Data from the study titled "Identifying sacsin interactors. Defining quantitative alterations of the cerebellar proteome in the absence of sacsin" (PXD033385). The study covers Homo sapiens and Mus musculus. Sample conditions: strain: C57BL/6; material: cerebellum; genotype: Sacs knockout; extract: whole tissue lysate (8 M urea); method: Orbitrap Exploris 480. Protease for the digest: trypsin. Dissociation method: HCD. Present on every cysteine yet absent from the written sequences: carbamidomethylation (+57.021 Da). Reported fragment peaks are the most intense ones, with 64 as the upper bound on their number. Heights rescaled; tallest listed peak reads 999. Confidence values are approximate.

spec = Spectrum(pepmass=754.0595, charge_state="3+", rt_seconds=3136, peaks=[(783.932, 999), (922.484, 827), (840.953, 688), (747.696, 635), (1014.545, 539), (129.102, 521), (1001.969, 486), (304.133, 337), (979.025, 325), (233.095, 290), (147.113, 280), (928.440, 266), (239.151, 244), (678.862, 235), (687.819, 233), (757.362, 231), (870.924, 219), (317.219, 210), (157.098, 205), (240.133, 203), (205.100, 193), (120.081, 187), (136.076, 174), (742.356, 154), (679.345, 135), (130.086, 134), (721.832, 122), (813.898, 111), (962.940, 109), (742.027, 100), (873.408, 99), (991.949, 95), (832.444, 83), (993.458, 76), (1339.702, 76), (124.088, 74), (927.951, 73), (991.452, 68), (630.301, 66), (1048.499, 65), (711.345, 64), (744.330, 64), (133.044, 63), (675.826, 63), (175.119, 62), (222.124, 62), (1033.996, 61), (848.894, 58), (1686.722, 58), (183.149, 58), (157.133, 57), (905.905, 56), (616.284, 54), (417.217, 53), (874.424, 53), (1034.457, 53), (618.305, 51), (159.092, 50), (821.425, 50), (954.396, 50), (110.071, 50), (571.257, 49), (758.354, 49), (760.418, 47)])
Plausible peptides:
#1 TMALYNPIPVRQNCLTVNR 90%
Modified residues: only the fixed ones
Elemental formula: C97H162N30O28S2
Calculated monoisotopic mass: 2259.1616 Da
Precursor mass error: -2.2 ppm
Matched intensity: 42%
Bond coverage: 7 of 18
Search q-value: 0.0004
Stretches of unproven order: T1-M2, P7-I8, P9-N18
What each peak is:
ion	m/z
y1	175.119
y11²⁺	678.862
y13²⁺	783.932
y14²⁺	840.953
y15²⁺	922.484
y16²⁺	979.025
y17²⁺	1014.545
b2	233.095
b3	304.133
b4	417.217
y14-NH3²⁺	832.444
a2	205.100
Imm-C(cam)	133.044
Imm-Y	136.076